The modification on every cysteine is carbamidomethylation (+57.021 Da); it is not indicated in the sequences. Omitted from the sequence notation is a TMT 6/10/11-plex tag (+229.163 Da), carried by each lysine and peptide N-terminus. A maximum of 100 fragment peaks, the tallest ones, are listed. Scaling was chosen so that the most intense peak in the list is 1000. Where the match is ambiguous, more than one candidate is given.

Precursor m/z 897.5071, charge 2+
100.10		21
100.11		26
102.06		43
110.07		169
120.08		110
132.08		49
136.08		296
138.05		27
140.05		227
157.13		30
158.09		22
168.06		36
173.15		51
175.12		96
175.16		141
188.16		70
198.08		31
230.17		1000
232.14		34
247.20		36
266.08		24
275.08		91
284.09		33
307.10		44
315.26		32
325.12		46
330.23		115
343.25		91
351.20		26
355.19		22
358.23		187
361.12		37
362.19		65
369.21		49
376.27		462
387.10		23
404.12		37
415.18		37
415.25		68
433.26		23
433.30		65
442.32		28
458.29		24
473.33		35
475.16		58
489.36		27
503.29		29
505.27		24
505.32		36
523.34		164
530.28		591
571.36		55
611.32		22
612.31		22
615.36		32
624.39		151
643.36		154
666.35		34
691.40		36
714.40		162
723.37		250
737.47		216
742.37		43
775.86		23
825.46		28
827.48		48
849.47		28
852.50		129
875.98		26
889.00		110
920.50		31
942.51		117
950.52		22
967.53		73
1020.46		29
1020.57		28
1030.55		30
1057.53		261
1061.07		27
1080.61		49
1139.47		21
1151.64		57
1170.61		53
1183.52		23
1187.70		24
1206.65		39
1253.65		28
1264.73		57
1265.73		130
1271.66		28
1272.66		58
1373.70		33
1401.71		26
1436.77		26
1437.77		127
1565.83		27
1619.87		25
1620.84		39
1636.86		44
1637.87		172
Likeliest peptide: QGDIALDDITFK
Estimated confidence: near certain
Bonds covered: 11 of 11; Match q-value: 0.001; Source protein: Uncharacterized protein (NEMVEDRAFT_v1g198667, A7RL30); Protein positions: 3655-3666; Neutral mass: 1793.000 Da; Cleavage: one end was not made by the enzyme; Residues the ladder does not order: none
What each peak is: 230.17 = intact tag, 530.28 = b3, 376.27 = y1, 1057.53 = b8, 737.47 = y4, 358.23 = b1, 523.34 = y2, 714.40 = b5, 643.36 = b4, 624.39 = y3, 852.50 = y5, 942.51 = b7, 330.23 = a1, 120.08 = imm F, 967.53 = y6, 415.25 = b2, 1151.64 = y8, 1264.73 = y9, 1170.61 = b9, 1080.61 = y7, 827.48 = b6, 415.18 = ALDD internal, 615.36 = a4, 1271.66 = b10, 1253.65 = b10-H2O, 1436.77 = y11, 1401.71 = b11-NH3

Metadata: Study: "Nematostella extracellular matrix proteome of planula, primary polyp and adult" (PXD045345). Biological source: Nematostella vectensis. Proteolysis was carried out with trypsin. Instrument = Q Exactive.